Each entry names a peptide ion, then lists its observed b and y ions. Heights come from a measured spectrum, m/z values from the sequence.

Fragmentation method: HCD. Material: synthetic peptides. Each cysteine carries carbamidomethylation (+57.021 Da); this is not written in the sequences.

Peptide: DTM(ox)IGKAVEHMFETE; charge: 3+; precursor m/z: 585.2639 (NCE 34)
148.0604	100.0 y1
217.0819	12.0 b2
249.1081	35.0 y2
364.1173	20.2 b3
477.2014	5.0 b4
481.2366	1.8 b9^2
549.7661	48.5 b10^2
615.2863	17.5 b11^2
688.8205	14.0 b12^2
695.8372	3.7 y12^2
733.3549	3.1 b7
753.3418	23.0 b13^2
803.8657	4.7 b14^2
832.4233	3.7 b8
961.4659	8.9 b9

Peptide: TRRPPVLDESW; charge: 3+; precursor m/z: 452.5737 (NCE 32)
205.0972	19.2 y1
292.1292	5.1 y2
354.2192	4.0 b6^2
410.7612	5.2 b7^2
414.2572	3.2 b3
468.2747	100.0 b8^2
532.7960	47.9 b9^2
576.3120	23.3 b10^2
935.5421	1.1 b8

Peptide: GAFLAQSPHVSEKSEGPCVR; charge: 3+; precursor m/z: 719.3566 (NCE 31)
129.0659	3.3 b2
175.1190	4.9 y1
276.1343	48.4 b3
389.2183	8.3 b4
460.2554	7.6 b5
531.2708	5.2 y4
574.7719	3.9 y10^2
588.2922	13.0 y5
624.3061	4.4 y11^2
692.8355	17.2 y12^2
717.3348	4.7 y6
741.3619	48.3 y13^2
784.8779	32.6 y14^2
784.8888	32.6 b15^2
804.3669	10.0 y7
848.9072	28.0 y15^2
884.4258	100.0 y16^2
932.4619	9.1 y8
940.9678	32.5 y17^2
1014.5020	7.1 y18^2
1061.5044	2.3 y9
1148.5365	15.3 y10
1247.6049	5.9 y11
1384.6638	1.6 y12
1481.7166	2.3 y13

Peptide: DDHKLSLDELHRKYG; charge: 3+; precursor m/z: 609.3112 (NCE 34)
231.0612	2.3 b2
239.1026	9.6 y2
330.6824	21.7 y5^2
367.1976	4.6 y3
368.1201	17.5 b3
387.2245	13.8 y6^2
405.2112	2.0 b7^2
451.7458	16.3 y7^2
462.7247	3.6 b8^2
496.2150	17.9 b4
509.2592	6.8 y8^2
523.2987	20.0 y4
565.8013	5.5 y9^2
609.3173	100.0 y10^2
660.3576	43.1 y5
665.8593	33.0 y11^2
696.3311	3.4 b6
729.9068	20.5 y12^2
773.4417	12.8 y6
798.4363	3.8 y13^2
809.4152	3.0 b7
902.4843	8.5 y7
924.4421	5.4 b8
1017.5112	12.7 y8
1053.4847	3.6 b9
1130.5953	3.3 y9
1217.6273	5.5 y10
1330.7114	2.2 y11

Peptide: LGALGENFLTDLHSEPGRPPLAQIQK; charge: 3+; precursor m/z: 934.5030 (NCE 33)
147.1128	20.6 y1
171.1128	63.7 b2
242.1499	100.0 b3
275.1714	11.0 y2
294.1792	6.7 y5^2
355.2340	7.9 b4
388.2554	7.3 y3
541.2980	6.9 b6
602.8617	13.2 y11^2
655.3409	6.7 b7
710.8990	10.8 y13^2
779.4285	20.7 y14^2
802.4094	6.1 b8
835.9705	16.3 y15^2
893.4839	13.2 y16^2
894.5407	18.2 y8
944.0078	32.2 y17^2
1000.5498	23.6 y18^2
1074.0840	15.2 y19^2
1131.1055	17.2 y20^2
1143.5975	8.3 b22^2
1195.6268	11.3 y21^2
1204.7161	31.7 y11
1224.1376	42.8 y22^2
1280.6796	8.3 y23^2
1420.7906	20.0 y13
1557.8496	12.5 y14

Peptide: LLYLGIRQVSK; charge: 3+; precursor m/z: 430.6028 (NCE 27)
147.1128	5.1 y1
227.1754	11.3 b2
234.1448	7.6 y2
333.2133	0.8 y3
365.7321	0.4 y6^2
390.2387	1.6 b3
394.2429	9.5 y7^2
450.7849	19.0 y8^2
461.2718	0.6 y4
532.3166	100.0 y9^2
588.8586	37.6 y10^2
617.3729	3.6 y5
787.4785	25.0 y7
900.5625	9.6 y8
1063.6259	0.5 y9